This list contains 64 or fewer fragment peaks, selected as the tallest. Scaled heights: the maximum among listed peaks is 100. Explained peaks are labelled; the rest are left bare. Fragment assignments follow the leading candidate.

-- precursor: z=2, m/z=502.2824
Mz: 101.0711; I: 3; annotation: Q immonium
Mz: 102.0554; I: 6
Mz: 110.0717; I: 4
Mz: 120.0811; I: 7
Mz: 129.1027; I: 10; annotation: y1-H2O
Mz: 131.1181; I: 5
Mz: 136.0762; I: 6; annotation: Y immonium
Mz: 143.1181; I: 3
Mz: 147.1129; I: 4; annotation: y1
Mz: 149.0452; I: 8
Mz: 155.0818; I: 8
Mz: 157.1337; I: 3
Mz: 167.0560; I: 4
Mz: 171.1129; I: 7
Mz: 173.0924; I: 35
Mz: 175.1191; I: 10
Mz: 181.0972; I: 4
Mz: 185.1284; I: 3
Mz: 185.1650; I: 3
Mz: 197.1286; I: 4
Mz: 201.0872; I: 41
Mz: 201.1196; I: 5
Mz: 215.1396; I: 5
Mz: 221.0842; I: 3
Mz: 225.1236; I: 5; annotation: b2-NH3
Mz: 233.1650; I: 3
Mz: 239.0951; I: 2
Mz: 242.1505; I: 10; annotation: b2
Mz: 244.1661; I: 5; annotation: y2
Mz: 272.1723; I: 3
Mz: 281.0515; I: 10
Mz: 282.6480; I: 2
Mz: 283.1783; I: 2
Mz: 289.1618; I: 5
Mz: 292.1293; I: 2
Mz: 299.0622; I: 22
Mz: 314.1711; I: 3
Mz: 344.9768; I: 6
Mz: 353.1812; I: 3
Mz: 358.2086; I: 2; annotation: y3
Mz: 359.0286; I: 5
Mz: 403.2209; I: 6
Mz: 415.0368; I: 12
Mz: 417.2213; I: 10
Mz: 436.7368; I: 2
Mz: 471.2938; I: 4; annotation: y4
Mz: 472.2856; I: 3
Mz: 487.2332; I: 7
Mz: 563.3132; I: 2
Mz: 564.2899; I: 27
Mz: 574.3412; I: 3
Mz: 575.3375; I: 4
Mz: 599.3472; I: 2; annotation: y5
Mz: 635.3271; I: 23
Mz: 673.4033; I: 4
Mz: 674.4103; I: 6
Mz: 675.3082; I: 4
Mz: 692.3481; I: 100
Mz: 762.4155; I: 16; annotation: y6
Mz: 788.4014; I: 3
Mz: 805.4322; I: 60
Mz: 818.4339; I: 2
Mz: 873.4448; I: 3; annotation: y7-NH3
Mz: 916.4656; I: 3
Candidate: LQYQLNPK (confidence 90%)
Modified residues: none; Chemical formula: C46H74N12O13; Precursor mass error: +0.4 ppm; Intensity explained: 12%; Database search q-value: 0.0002; Source protein: Heme transport protein HutA (VC_A0576, Q9KM13); Residues: 235-242; Protein's organism: Vibrio cholerae; Residues whose order the peaks leave open: L1-Q2
Looks chimeric with: AELGAFQNR, charge 2, m/z 503.26; its peaks: y1 175.1191, b2 201.0872, y2 289.1618, b3 314.1711, y3 417.2213, y4 564.2899, y5 635.3271, y6 692.3481, y7 805.4322

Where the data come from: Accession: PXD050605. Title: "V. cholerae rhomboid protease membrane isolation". The biological source of the sample is Vibrio cholerae O1 biovar El Tor str. N16961. Conditions of this sample: strain: N16961; material: membrane fraction; fraction: gel band 10. Proteolysis was carried out with trypsin. Instrument of acquisition: Orbitrap Fusion Lumos.